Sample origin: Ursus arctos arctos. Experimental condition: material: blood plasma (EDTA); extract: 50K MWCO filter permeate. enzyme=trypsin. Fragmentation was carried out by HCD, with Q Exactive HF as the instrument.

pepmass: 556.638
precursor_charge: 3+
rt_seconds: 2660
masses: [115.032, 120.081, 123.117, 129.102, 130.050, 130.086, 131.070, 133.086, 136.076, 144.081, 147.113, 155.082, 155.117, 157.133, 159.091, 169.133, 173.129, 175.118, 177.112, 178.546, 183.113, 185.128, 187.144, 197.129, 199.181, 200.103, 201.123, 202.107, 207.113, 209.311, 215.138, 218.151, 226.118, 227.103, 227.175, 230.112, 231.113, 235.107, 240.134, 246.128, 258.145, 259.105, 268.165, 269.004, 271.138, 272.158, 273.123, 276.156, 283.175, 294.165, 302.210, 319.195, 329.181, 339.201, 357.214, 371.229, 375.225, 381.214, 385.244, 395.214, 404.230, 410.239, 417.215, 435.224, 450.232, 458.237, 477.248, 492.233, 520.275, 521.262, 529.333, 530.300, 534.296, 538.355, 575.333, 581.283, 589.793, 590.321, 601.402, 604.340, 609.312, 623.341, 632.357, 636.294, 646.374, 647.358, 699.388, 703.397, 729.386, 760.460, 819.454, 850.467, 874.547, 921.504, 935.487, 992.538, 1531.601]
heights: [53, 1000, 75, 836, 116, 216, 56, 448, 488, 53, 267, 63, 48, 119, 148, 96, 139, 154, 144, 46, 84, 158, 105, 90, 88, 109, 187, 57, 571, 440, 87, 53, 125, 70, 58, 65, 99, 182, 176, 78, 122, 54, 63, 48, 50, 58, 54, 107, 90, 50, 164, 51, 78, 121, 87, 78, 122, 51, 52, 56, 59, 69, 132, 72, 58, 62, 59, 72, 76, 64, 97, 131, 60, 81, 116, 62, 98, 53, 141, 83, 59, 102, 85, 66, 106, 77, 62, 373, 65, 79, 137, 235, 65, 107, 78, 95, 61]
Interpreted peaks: [(120.081, "immonium F"), (129.102, "y1-H2O"), (130.086, "y1-NH3"), (147.113, "y1"), (207.113, "a2"), (230.112, "GAT internal"), (235.107, "b2"), (258.145, "y2-H2O"), (271.138, "QAA internal"), (272.158, "ATV internal"), (276.156, "y2"), (329.181, "GATV internal"), (357.214, "y3-H2O"), (371.229, "ATVV internal"), (375.225, "y3"), (417.215, "b4-H2O"), (435.224, "b4"), (530.300, "b5-H2O"), (575.333, "y5"), (646.374, "y6"), (703.397, "y7"), (729.386, "b7-H2O"), (850.467, "y8"), (921.504, "y9"), (992.538, "y10")]
Candidate: SFVTIQAAFGATVVEK (99%)
PTMs: none
Chemical formula: C77H122N18O23
Calculated mass: 1666.8930 Da
Backbone bonds with an ion: 11 of 15
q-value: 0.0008
Order not fixed by the main ion series: S1-F2, V3-T4, I5-Q6, T12-V13